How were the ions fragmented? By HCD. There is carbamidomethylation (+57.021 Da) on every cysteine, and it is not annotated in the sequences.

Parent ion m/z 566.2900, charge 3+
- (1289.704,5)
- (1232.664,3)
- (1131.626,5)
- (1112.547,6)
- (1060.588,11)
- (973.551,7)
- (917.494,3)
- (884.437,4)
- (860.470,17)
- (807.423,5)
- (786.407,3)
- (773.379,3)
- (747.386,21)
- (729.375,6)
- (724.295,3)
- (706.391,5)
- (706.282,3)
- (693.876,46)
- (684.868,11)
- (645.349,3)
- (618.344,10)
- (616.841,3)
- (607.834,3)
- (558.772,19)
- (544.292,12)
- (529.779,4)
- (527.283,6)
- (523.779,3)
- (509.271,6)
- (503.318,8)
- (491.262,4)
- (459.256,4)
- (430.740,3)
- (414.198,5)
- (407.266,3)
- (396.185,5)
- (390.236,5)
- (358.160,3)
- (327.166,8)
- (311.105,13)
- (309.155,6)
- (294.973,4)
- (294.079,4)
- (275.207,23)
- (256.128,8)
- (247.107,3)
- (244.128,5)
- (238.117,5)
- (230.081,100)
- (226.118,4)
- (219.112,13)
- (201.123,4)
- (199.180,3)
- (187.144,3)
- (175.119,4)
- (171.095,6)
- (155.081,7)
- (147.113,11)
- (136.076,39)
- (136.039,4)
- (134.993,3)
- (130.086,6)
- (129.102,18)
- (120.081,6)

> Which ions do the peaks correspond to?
{"147.113": "y1", "275.207": "y2", "390.236": "y3", "503.318": "y4", "618.344": "y5", "747.386": "y6", "860.470": "y7", "430.740": "y7^2", "973.551": "y8", "1060.588": "y9", "1131.626": "y10", "1232.664": "y11", "616.841": "y11^2", "645.349": "y12^2", "693.876": "y13^2", "311.105": "b2", "724.295": "b7", "129.102": "y1-H2O", "130.086": "y1-NH3", "729.375": "y6-H2O", "607.834": "y11-H2O^2", "684.868": "y13-H2O^2", "247.107": "b2-CH4SO", "706.282": "b7-H2O", "773.379": "b8-CH4SO", "155.081": "int. PG", "201.123": "int. SL", "238.117": "int. PGT-H2O", "244.128": "int. DK", "256.128": "int. PGT", "327.166": "int. PGTA", "358.160": "int. IED", "414.198": "int. PGTAS", "527.283": "int. PGTASL", "136.076": "Imm-Y"}

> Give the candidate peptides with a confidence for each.
YM(ox)PGTASLIEDIDKK 90%

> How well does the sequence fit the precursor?
The error is +5.4 ppm relative to the theoretical m/z of 566.2869.

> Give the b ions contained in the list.
b2 and b7.